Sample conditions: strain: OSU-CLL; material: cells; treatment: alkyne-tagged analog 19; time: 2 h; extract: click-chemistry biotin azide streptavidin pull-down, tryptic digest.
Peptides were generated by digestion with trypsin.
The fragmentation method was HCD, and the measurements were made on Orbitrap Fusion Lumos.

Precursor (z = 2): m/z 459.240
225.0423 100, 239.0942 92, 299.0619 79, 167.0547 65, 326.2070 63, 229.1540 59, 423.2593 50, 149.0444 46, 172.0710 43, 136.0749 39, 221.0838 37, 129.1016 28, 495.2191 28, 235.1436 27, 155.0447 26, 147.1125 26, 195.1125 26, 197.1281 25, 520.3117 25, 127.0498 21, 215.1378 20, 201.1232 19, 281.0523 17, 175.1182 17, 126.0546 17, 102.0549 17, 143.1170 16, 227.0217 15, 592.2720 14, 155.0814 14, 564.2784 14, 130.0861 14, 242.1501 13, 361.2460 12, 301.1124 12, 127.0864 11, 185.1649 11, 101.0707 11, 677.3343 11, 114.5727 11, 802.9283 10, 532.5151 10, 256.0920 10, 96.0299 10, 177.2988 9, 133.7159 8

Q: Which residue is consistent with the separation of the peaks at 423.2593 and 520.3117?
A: A residue mass of 97.0528, that of proline (P), matches the observed gap of 97.0524.

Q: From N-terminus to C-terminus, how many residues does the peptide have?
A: It has 9 residues.

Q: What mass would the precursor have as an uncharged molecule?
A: 916.465 Da, from (m/z − 1.00728) × 2.

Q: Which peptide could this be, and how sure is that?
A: GNEPPPPPL
Certainty: high

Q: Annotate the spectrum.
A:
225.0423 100 [unassigned], 239.0942 92 [unassigned], 299.0619 79 [unassigned], 167.0547 65 [unassigned], 326.2070 63 [y(3)], 229.1540 59 [y(2)], 423.2593 50 [y(4)], 149.0444 46 [unassigned], 172.0710 43 [b(2)], 136.0749 39 [unassigned], 221.0838 37 [unassigned], 129.1016 28 [unassigned], 495.2191 28 [b(5)], 235.1436 27 [unassigned], 155.0447 26 [b(2)-NH3], 147.1125 26 [unassigned], 195.1125 26 [unassigned], 197.1281 25 [unassigned], 520.3117 25 [y(5)], 127.0498 21 [unassigned], 215.1378 20 [unassigned], 201.1232 19 [unassigned], 281.0523 17 [unassigned], 175.1182 17 [unassigned], 126.0546 17 [unassigned], 102.0549 17 [Imm-E], 143.1170 16 [unassigned], 227.0217 15 [unassigned], 592.2720 14 [b(6)], 155.0814 14 [unassigned], 564.2784 14 [a(6)], 130.0861 14 [unassigned], 242.1501 13 [unassigned], 361.2460 12 [unassigned], 301.1124 12 [b(3)], 127.0864 11 [unassigned], 185.1649 11 [unassigned], 101.0707 11 [unassigned], 677.3343 11 [unassigned], 114.5727 11 [unassigned], 802.9283 10 [unassigned], 532.5151 10 [unassigned], 256.0920 10 [unassigned], 96.0299 10 [unassigned], 177.2988 9 [unassigned], 133.7159 8 [unassigned]

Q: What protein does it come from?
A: E3 ubiquitin-protein ligase KCMF1 (KCMF1, Q9P0J7), residues 373 to 381.